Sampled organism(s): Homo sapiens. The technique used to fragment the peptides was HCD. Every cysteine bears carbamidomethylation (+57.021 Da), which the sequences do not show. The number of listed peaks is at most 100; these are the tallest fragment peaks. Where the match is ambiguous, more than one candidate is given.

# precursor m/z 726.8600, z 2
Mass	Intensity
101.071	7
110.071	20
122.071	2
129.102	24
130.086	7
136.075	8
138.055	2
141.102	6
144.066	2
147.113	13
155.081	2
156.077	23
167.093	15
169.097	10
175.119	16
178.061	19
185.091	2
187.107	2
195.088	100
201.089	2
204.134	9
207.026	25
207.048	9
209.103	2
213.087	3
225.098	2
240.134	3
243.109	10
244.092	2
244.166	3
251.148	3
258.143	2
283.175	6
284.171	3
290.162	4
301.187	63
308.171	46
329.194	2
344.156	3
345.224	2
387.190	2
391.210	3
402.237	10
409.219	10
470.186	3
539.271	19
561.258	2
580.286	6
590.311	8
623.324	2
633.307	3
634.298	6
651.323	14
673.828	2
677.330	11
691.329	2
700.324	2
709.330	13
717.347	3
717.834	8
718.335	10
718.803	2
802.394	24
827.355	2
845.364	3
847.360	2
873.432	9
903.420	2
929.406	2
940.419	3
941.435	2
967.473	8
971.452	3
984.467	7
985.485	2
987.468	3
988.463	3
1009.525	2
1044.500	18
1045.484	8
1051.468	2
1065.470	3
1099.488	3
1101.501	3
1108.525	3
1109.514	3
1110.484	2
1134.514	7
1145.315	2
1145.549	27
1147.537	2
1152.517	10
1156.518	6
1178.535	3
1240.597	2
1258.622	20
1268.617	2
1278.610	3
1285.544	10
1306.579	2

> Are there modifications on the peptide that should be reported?
No reportable modification.

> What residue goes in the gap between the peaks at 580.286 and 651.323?
The spacing of 71.037 matches alanine (A), whose residue mass is 71.037.

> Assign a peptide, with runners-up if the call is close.
1) GHLTGNAPDSTTPGK (almost certain, 99%)

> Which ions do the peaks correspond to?
110.071 = immonium H; 129.102 = y1-H2O; 130.086 = y1-NH3; 141.102 = internal AP-CO; 147.113 = y1; 155.081 = internal PG; 167.093 = a2; 169.097 = internal AP; 185.091 = internal PD-CO; 187.107 = y2-NH3; 195.088 = b2; 204.134 = y2; 213.087 = internal PD; 243.109 = internal GNA; 251.148 = internal HL; 283.175 = y3-H2O; 290.162 = b3-H2O; 301.187 = y3; 308.171 = b3; 344.156 = internal TGNA; 387.190 = internal STTP; 391.210 = b4-H2O; 402.237 = y4; 409.219 = b4; 580.286 = b6; 590.311 = y6; 623.324 = a7; 633.307 = b7-H2O; 634.298 = b7-NH3; 651.323 = b7; 718.335 = parent-NH3^2; 802.394 = y8; 873.432 = y9; 987.468 = y10; 988.463 = y10 isotope; 1044.500 = y11; 1051.468 = b11; 1134.514 = b12-H2O; 1145.549 = y12; 1152.517 = b12; 1240.597 = y13-H2O; 1258.622 = y13; 1278.610 = a14; 1306.579 = b14